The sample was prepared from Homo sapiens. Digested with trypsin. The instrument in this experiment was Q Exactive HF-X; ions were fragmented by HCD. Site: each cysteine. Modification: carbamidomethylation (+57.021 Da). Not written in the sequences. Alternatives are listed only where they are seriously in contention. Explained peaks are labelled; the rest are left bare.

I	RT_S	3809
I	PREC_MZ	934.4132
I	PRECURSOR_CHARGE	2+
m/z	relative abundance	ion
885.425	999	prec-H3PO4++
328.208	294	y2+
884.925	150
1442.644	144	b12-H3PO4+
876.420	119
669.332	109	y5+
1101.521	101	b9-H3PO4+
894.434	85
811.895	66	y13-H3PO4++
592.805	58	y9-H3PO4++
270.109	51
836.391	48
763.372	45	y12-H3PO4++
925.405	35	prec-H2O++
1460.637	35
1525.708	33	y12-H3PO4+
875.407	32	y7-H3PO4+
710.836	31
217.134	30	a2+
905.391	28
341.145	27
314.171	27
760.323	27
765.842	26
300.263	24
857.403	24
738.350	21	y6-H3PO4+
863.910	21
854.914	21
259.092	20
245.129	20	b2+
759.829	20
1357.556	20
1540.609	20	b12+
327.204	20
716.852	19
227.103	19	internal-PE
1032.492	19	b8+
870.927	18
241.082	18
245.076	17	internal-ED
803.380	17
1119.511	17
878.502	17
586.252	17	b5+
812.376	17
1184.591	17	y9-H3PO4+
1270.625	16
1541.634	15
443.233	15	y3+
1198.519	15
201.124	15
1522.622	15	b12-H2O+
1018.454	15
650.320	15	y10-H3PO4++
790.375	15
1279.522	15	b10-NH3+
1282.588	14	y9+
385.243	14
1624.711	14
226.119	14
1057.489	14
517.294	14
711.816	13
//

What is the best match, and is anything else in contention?
FPPEDFR(+6)HS(ph)PEDFR(+6) (99%)

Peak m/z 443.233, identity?
The peak at m/z 443.233 is the ion y3+, which here means the last 3 residues (DFR), charge 1+.

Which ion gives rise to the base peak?
Identity of m/z 885.425: prec-H3PO4++ - the whole peptide after loss of phosphoric acid.

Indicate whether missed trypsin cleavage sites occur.
Zero.

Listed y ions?
y2, y3, y5 and y9.